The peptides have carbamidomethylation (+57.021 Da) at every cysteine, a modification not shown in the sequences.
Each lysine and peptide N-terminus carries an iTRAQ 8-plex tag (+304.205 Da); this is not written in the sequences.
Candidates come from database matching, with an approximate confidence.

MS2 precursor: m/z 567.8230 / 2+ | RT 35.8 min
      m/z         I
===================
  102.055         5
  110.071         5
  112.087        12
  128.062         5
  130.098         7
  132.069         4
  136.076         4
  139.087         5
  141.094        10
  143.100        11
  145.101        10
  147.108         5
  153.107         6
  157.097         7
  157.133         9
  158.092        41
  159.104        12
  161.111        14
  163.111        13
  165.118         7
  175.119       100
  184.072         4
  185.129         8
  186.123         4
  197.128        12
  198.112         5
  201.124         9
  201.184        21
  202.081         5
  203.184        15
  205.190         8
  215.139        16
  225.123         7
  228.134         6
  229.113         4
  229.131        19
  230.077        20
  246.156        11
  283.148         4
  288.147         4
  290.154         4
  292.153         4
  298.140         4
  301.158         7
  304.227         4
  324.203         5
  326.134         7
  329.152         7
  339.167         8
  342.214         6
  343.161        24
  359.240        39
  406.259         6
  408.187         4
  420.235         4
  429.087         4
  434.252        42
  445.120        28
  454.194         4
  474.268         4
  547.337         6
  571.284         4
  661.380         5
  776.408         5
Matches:
1) ELNDLAR: 99%
Modified residues: only the fixed ones
Calculated monoisotopic mass: 1133.6347 Da
Mass error: -2.9 ppm
Bond coverage: 6 of 6
Source protein: Ubiquitin-conjugating enzyme E2 D2 (Ube2d2, P62839)
Residues: 9-15
Observed mass: 1133.631 Da
Stretches of unproven order: none
Peak identities: 175.119 y1 | 246.156 y2 | 359.240 y3 | 474.268 y4 | 434.252 b1 | 547.337 b2 | 661.380 b3 | 776.408 b4 | 158.092 y1-NH3 | 229.131 y2-NH3 | 342.214 y3-NH3 | 571.284 y5-NH3 | 406.259 a1 | 157.133 int LA-CO | 185.129 int LA | 202.081 int ND-CO | 228.134 int LN | 230.077 int ND | 343.161 int LND | 102.055 imm(E) | 112.087 imm(R-NH3)

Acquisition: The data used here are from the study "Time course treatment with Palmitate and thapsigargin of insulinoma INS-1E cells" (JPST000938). Sample organism: Rattus rattus. The sample: material: INS-1E insulinoma cells; strain: INS-1E. The proteins were cleaved with trypsin. These are HCD spectra acquired on LTQ Orbitrap Velos.